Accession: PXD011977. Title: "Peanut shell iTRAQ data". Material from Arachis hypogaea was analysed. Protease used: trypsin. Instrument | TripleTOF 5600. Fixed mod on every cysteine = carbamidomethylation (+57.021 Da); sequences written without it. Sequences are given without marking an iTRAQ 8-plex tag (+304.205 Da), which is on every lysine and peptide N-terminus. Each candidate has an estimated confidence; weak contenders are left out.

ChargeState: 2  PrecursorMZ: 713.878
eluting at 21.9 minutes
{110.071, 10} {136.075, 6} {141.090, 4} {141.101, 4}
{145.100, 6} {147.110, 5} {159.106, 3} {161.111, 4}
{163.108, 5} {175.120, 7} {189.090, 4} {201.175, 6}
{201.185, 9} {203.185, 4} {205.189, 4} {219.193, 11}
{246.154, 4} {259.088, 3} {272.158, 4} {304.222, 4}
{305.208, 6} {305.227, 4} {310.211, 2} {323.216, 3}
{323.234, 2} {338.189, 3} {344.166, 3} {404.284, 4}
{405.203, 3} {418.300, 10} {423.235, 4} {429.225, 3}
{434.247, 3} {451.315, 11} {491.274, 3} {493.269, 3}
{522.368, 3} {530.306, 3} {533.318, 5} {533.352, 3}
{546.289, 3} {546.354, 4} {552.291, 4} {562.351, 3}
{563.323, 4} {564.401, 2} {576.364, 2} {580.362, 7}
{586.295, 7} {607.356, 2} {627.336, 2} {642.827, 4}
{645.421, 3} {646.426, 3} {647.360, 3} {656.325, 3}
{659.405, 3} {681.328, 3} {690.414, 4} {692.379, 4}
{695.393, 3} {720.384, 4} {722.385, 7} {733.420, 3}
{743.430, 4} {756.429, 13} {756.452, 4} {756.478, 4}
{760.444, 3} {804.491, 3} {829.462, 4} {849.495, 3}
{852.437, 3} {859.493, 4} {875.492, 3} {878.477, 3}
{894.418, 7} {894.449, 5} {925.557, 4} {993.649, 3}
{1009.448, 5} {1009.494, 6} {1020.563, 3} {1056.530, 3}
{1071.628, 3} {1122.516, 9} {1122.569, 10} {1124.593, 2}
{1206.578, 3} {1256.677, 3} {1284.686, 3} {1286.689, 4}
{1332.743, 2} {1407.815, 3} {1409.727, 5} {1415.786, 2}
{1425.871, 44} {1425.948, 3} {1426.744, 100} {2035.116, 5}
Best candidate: LN(deam)NVEEFTR
Assignment confidence: favoured, 65%
Competing matches: none close
Neutral mass: 1425.741 Da
Explained peaks: 1426.744 p; 418.300 b(1); 175.120 y(1); 894.418 y(7); 1009.448 y(8); 533.318 b(2); 423.235 y(3); 681.328 y(5); 647.360 b(3); 875.492 b(5)